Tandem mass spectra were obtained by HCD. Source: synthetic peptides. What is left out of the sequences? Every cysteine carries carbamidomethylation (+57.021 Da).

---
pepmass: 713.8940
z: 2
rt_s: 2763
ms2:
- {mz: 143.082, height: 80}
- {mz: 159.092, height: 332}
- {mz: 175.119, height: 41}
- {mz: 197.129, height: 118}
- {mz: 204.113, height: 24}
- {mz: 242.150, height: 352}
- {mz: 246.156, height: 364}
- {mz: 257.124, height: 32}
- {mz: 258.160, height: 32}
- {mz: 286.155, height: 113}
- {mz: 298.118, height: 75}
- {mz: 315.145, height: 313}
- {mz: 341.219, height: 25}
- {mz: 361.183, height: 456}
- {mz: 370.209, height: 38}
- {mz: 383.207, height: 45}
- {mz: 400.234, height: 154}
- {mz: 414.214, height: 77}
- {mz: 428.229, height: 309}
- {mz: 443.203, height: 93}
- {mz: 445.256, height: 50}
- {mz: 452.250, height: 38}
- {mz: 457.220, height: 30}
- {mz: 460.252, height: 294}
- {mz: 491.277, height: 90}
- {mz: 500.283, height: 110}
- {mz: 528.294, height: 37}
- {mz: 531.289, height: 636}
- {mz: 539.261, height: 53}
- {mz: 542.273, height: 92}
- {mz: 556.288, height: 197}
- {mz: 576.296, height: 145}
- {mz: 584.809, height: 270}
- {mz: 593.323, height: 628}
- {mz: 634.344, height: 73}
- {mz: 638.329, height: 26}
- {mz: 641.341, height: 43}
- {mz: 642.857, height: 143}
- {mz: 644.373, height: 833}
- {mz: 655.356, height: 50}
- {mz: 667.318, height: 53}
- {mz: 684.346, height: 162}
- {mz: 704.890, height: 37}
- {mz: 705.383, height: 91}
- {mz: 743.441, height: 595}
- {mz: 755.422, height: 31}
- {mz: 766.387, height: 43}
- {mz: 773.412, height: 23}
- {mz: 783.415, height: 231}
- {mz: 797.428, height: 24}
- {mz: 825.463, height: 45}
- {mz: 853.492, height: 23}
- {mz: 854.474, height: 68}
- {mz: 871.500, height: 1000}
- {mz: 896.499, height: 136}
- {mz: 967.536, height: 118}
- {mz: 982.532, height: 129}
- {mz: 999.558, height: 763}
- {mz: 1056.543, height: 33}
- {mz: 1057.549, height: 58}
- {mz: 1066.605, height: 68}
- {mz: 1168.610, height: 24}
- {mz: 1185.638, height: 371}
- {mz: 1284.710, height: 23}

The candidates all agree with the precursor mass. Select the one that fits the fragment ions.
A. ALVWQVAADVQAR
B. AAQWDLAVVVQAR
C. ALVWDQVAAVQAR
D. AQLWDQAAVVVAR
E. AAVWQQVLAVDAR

AAVWQQVLAVDAR, labeled E. Matches (b and y ions) = 2 for A, 6 for B, 2 for C, 2 for D and 23 for E.

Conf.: confident, 99%
Fragment matches:
* 175.119 = y1
* 246.156 = y2
* 361.183 = y3
* 460.252 = y4
* 531.289 = y5
* 644.373 = y6
* 743.441 = y7
* 871.500 = y8
* 999.558 = y9
* 500.283 = y9 2+
* 1185.638 = y10
* 593.323 = y10 2+
* 1284.710 = y11
* 642.857 = y11 2+
* 143.082 = b2
* 242.150 = b3
* 428.229 = b4
* 556.288 = b5
* 684.346 = b6
* 783.415 = b7
* 896.499 = b8
* 967.536 = b9
* 1066.605 = b10
* 853.492 = y8-H2O
* 854.474 = y8-NH3
* 982.532 = y9-NH3
* 491.277 = y9-H2O 2+
* 1168.610 = y10-NH3
* 584.809 = y10-NH3 2+
* 634.344 = y11-NH3 2+
* 539.261 = b5-NH3
* 667.318 = b6-NH3
* 766.387 = b7-NH3
* 400.234 = a4
* 528.294 = a5
* 755.422 = a7
* 704.890 = parent-H2O 2+
* 705.383 = parent-NH3 2+
* 257.124 = internal QQ
* 258.160 = internal VW-CO
* 286.155 = internal VW
* 315.145 = internal WQ
* 341.219 = internal QVL
* 414.214 = internal VWQ
* 443.203 = internal WQQ
* 542.273 = internal VWQQ
* 159.092 = Imm-W